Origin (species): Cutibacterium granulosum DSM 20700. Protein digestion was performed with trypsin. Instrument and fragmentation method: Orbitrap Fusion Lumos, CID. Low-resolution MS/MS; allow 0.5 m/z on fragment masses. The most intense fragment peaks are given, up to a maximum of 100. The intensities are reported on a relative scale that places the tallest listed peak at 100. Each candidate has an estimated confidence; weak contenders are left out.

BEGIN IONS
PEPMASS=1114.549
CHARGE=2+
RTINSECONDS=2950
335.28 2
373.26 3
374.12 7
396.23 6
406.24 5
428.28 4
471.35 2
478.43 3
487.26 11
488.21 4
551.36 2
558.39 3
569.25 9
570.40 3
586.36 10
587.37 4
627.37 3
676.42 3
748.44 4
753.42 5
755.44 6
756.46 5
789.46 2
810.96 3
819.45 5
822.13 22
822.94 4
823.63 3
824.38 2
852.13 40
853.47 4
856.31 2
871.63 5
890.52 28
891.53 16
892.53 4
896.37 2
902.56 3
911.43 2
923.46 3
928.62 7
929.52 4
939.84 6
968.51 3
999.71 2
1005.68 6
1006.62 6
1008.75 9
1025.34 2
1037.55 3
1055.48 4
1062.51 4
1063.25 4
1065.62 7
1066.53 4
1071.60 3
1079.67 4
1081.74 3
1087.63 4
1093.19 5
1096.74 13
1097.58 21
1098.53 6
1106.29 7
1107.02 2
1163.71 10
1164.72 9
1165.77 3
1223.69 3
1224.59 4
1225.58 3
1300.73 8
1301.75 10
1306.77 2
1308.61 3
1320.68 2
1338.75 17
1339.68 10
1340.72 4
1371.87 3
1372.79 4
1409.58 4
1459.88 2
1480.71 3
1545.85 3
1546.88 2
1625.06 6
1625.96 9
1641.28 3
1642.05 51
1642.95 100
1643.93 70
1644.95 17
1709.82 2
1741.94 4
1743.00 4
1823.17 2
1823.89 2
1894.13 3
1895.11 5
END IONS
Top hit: NVC[Carbamidomethyl]LVPSSAHGTN[Deamidated]AASAALAGMK (99%)
Chemical formula: C92H154N28O32S2; Calculated monoisotopic mass: 2227.0725 Da; Cleavages seen: 14 of 22; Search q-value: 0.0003
Assignments:
1642.95,y18
1643.93,y18 13C
890.52,y10
822.13,y18^2
1338.75,b13
891.53,y10 13C
487.26,b4
586.36,b5
1339.68,b13 13C
1163.71,y13
569.25,b5-NH3
1625.96,y18-NH3
1164.72,y13 13C
1300.73,y14
1065.62,b10
928.62,b9
374.12,b3
1005.68,y11
406.24,y4
753.42,b7-NH3
819.45,y9
587.37,b5 13C
1743.00,y19 13C
748.44,y8
929.52,b9 13C
1741.94,y19
1066.53,b10 13C
488.21,b4 13C
1371.87,y15
1894.13,b20
558.39,a5
1037.55,a10
570.40,b5-NH3 13C
1545.85,y17
1480.71,b15
1223.69,b12
1546.88,y17 13C
335.28,y3
1320.68,b13-H2O
911.43,b9-NH3
1709.82,b18